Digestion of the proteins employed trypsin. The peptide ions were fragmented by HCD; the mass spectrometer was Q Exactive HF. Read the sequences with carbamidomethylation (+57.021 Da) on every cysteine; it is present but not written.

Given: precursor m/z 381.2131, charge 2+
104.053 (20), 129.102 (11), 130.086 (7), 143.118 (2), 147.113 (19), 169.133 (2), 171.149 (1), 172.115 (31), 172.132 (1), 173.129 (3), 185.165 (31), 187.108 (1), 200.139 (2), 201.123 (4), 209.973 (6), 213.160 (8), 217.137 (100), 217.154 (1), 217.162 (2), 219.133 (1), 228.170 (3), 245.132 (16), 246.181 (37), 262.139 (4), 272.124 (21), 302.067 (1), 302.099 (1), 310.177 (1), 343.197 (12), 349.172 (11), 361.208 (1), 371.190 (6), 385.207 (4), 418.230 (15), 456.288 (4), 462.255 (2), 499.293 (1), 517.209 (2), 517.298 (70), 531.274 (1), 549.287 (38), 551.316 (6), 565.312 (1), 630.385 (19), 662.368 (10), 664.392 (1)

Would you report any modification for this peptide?
No reportable modification.

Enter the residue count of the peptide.
7 residues.

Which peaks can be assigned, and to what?
a2+ (217.137), y5+ (517.298), y2+ (246.181), int. IV-CO (185.165), int. VGD (272.124), immonium M (104.053), y1+ (147.113), y6+ (630.385), b2+ (245.132), y4+ (418.230), y3-H2O+ (343.197), y1-H2O+ (129.102), int. IV (213.160), y1-NH3+ (130.086), int. VGDV (371.190), int. IVGD (385.207), y2-H2O+ (228.170), y3+ (361.208), y5-H2O+ (499.293)

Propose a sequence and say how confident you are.
MIVGDVK
Match confidence: 99%

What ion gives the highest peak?
m/z 217.137: a2+, the first 2 residues (MI), charge 1+, minus CO.

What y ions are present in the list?
y1, y2, y3, y4, y5 and y6.

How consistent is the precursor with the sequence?
Taking 381.2149 as the calculated m/z, the error equals -4.8 ppm.

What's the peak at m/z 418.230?
m/z 418.230 is y4+: the last 4 residues (GDVK), charge 1+.